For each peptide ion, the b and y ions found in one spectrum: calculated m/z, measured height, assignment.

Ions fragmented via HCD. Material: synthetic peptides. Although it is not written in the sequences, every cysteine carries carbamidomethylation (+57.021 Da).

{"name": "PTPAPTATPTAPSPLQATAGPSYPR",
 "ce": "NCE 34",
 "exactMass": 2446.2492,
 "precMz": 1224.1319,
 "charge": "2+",
 "mzs": [175.12, 199.11, 272.17, 296.16, 367.20, 522.27, 565.30, 619.32, 636.34, 676.34, 721.38, 737.38, 747.38, 848.43, 855.94, 919.46, 992.51, 1041.04, 1047.52, 1125.08, 1257.66, 1344.69, 1441.74, 1512.78, 1613.83, 1710.88, 1811.93, 1882.97],
 "intensities": [6, 38, 13, 9, 38, 4, 3, 9, 11, 16, 8, 12, 4, 11, 10, 12, 3, 11, 5, 6, 13, 6, 90, 14, 7, 100, 16, 6],
 "label": ["y1", "b2", "y2", "b3", "b4", "y4", "b6", "y5", "b7", "y6", "y14++", "b8", "y7", "y8", "y17++", "y9", "y20++", "y21++", "y10", "y23++", "y12", "y13", "y14", "y15", "y16", "y17", "y18", "y19"]}

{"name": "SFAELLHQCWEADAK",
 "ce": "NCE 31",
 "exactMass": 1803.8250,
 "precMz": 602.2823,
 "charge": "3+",
 "mzs": [147.11, 167.09, 218.15, 235.11, 306.14, 333.18, 504.22, 533.26, 548.27, 572.75, 629.29, 685.83, 701.32, 719.34, 750.35, 785.87, 879.37, 1007.43, 1144.48, 1257.57],
 "intensities": [82, 27, 79, 82, 11, 29, 10, 7, 22, 30, 8, 18, 8, 2, 4, 100, 24, 25, 18, 17],
 "label": ["y1", "y3++", "y2", "b2", "b3", "y3", "y8++", "y5", "b5", "y9++", "y10++", "y11++", "b11++", "y6", "y12++", "y13++", "y7", "y8", "y9", "y10"]}

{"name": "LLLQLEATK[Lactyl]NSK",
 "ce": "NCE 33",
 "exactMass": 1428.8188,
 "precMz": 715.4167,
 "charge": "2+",
 "mzs": [147.11, 227.18, 234.14, 340.26, 348.19, 468.32, 548.30, 649.35, 720.39, 849.43, 962.52, 1090.57, 1203.66],
 "intensities": [12, 100, 7, 14, 20, 15, 27, 29, 52, 66, 86, 31, 24],
 "label": ["y1", "b2", "y2", "b3", "y3", "b4", "y4", "y5", "y6", "y7", "y8", "y9", "y10"]}

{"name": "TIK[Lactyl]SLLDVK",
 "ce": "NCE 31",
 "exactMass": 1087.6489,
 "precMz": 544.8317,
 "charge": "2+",
 "mzs": [147.11, 215.14, 246.18, 361.21, 415.26, 437.77, 474.29, 494.31, 502.29, 587.38, 615.37, 674.41, 843.48, 874.52, 942.55, 987.61],
 "intensities": [25, 23, 40, 13, 9, 11, 12, 4, 2, 12, 2, 46, 1, 100, 1, 1],
 "label": ["y1", "b2", "y2", "y3", "b3", "y7++", "y4", "y8++", "b4", "y5", "b5", "y6", "b7", "y7", "b8", "y8"]}

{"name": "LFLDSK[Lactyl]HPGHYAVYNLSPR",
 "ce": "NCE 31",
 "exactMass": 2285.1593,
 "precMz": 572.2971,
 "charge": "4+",
 "mzs": [136.59, 175.12, 261.16, 272.17, 359.20, 402.21, 407.21, 424.73, 426.22, 457.24, 460.25, 472.29, 480.24, 489.27, 504.26, 567.62, 586.33, 599.97, 602.81, 610.31, 638.31, 638.83, 676.01, 684.34, 687.35, 719.86, 725.03, 749.39, 755.88, 769.39, 776.42, 848.46, 850.93, 899.46, 913.48, 919.50, 956.97, 964.49, 1013.51, 1082.56, 1373.70],
 "intensities": [2, 57, 67, 32, 64, 5, 8, 7, 11, 7, 8, 44, 11, 1, 2, 11, 62, 2, 13, 12, 22, 4, 30, 3, 51, 32, 6, 100, 23, 20, 2, 35, 1, 28, 4, 22, 18, 5, 2, 12, 6],
 "label": ["y2++", "y1", "b2", "y2", "y3", "b10+++", "y10+++", "y7++", "y11+++", "b7++", "y8++", "y4", "b12+++", "b4", "y13+++", "b14+++", "y5", "y15+++", "b10++", "y10++", "y16+++", "y11++", "y17+++", "b11++", "y12++", "b12++", "y18+++", "y6", "y13++", "b13++", "b6", "y7", "b14++", "y15++", "b7", "y8", "y16++", "b16++", "y17++", "y9", "y12"]}

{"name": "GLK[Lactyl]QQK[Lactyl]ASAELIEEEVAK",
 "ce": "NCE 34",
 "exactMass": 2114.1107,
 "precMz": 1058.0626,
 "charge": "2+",
 "mzs": [147.11, 171.11, 218.15, 317.22, 371.23, 446.26, 499.29, 575.30, 627.35, 704.35, 817.43, 827.46, 930.51, 1059.56, 1217.63, 1288.66, 1488.78, 1616.84],
 "intensities": [71, 43, 93, 20, 100, 28, 35, 26, 10, 61, 22, 15, 24, 20, 65, 79, 33, 18],
 "label": ["y1", "b2", "y2", "y3", "b3", "y4", "b4", "y5", "b5", "y6", "y7", "b6", "y8", "y9", "y11", "y12", "y13", "y14"]}

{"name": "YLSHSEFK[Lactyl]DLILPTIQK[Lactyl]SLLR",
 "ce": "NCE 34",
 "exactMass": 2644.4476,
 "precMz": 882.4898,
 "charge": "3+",
 "mzs": [175.12, 277.15, 288.20, 401.29, 488.32, 501.25, 532.76, 564.34, 588.28, 590.27, 620.88, 646.81, 688.44, 717.32, 816.49, 864.39, 929.58, 1030.63, 1064.50, 1127.68, 1179.53, 1240.76, 1292.62, 1353.85, 1405.70, 1518.78],
 "intensities": [8, 2, 3, 2, 6, 1, 2, 15, 2, 18, 2, 2, 7, 3, 17, 8, 12, 11, 5, 100, 37, 18, 29, 3, 9, 2],
 "label": ["y1", "b2", "y2", "y3", "y4", "b4", "b8++", "y9++", "b5", "b9++", "y10++", "b10++", "y5", "b6", "y6", "b7", "y7", "y8", "b8", "y9", "b9", "y10", "b10", "y11", "b11", "b12"]}

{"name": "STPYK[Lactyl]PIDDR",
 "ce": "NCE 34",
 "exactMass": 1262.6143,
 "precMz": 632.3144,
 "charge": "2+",
 "mzs": [175.12, 189.09, 290.15, 405.17, 408.22, 489.75, 518.26, 538.27, 588.80, 615.31, 649.32, 815.43, 978.49, 1075.54],
 "intensities": [25, 7, 39, 3, 5, 3, 2, 51, 1, 100, 1, 35, 25, 39],
 "label": ["y1", "b2", "y2", "y3", "y6++", "y7++", "y4", "y8++", "y9++", "y5", "b5", "y6", "y7", "y8"]}

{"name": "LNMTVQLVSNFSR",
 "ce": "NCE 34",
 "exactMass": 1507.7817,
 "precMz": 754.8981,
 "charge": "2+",
 "mzs": [175.12, 228.13, 262.15, 359.17, 409.22, 460.22, 523.26, 559.29, 610.29, 687.35, 709.36, 800.43, 822.45, 950.51, 1049.57, 1150.62, 1281.66, 1395.70],
 "intensities": [16, 86, 8, 11, 6, 9, 11, 3, 52, 1, 55, 2, 56, 100, 54, 51, 23, 3],
 "label": ["y1", "b2", "y2", "b3", "y3", "b4", "y4", "b5", "y5", "b6", "y6", "b7", "y7", "y8", "y9", "y10", "y11", "y12"]}

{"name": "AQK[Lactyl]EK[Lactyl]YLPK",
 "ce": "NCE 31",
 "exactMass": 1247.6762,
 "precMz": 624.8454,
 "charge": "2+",
 "mzs": [147.11, 200.10, 244.17, 357.25, 365.19, 400.22, 520.31, 525.30, 529.26, 589.33, 720.43, 729.38, 849.47, 892.44, 1005.53, 1049.59],
 "intensities": [23, 42, 100, 20, 6, 18, 11, 10, 6, 7, 15, 5, 32, 6, 3, 44],
 "label": ["y1", "b2", "y2", "y3", "b5++", "b3", "y4", "y7++", "b4", "y8++", "y5", "b5", "y6", "b6", "b7", "y7"]}

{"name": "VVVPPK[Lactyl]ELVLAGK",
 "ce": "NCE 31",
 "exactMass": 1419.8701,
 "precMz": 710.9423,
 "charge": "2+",
 "mzs": [147.11, 199.14, 204.13, 275.17, 298.21, 388.26, 395.27, 487.32, 513.81, 562.34, 600.41, 611.87, 729.45, 929.57, 1026.62, 1123.67, 1222.74],
 "intensities": [15, 73, 13, 8, 9, 6, 1, 1, 8, 100, 3, 5, 1, 1, 13, 46, 3],
 "label": ["y1", "b2", "y2", "y3", "b3", "y4", "b4", "y5", "y9++", "y10++", "y6", "y11++", "y7", "y8", "y9", "y10", "y11"]}

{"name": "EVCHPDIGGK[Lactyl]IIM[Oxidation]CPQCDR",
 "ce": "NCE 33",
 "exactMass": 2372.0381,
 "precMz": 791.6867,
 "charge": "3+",
 "mzs": [175.12, 229.12, 290.15, 639.81, 733.33, 924.43, 962.44],
 "intensities": [100, 13, 12, 2, 2, 4, 43],
 "label": ["y1", "b2", "y2", "b11++", "y11++", "y15++", "b16++"]}

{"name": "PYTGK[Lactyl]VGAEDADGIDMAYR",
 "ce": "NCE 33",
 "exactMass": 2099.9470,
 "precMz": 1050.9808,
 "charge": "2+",
 "mzs": [175.12, 261.12, 338.18, 362.17, 409.22, 419.19, 540.26, 619.31, 655.29, 718.38, 768.37, 775.40, 825.39, 846.44, 940.42, 1011.46, 1126.48, 1255.53, 1326.56, 1333.59, 1383.58, 1446.67, 1482.65, 1682.77, 1739.79, 1840.84],
 "intensities": [30, 44, 6, 32, 9, 12, 86, 28, 12, 8, 3, 1, 100, 2, 10, 53, 22, 19, 16, 1, 97, 1, 41, 6, 12, 10],
 "label": ["y1", "b2", "y2", "b3", "y3", "b4", "y4", "b5", "y5", "b6", "y6", "b7", "y7", "b8", "y8", "y9", "y10", "y11", "y12", "b13", "y13", "b14", "y14", "y15", "y16", "y17"]}

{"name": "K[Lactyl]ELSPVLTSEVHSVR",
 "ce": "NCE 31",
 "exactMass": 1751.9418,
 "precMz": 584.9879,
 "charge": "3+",
 "mzs": [175.12, 222.13, 249.64, 274.19, 314.17, 330.17, 361.22, 407.21, 443.25, 457.74, 470.77, 498.28, 514.28, 514.29, 530.28, 563.81, 597.35, 612.34, 627.33, 628.34, 655.86, 712.40, 726.39, 726.40, 740.39, 813.42, 839.49, 914.47, 1027.55, 1027.57, 1126.62, 1223.67, 1310.71],
 "intensities": [27, 1, 6, 4, 4, 90, 28, 14, 27, 8, 4, 72, 7, 7, 22, 4, 32, 100, 25, 7, 12, 6, 29, 29, 7, 53, 8, 89, 34, 34, 2, 6, 4],
 "label": ["y1", "b3++", "y4++", "y2", "b5++", "b2", "y3", "y7++", "b3", "y8++", "b8++", "y4", "y9++", "b9++", "b4", "y10++", "y5", "y11++", "b5", "b11++", "y12++", "y13++", "y6", "b6", "b13++", "y7", "b7", "y8", "y9", "b9", "y10", "y11", "y12"]}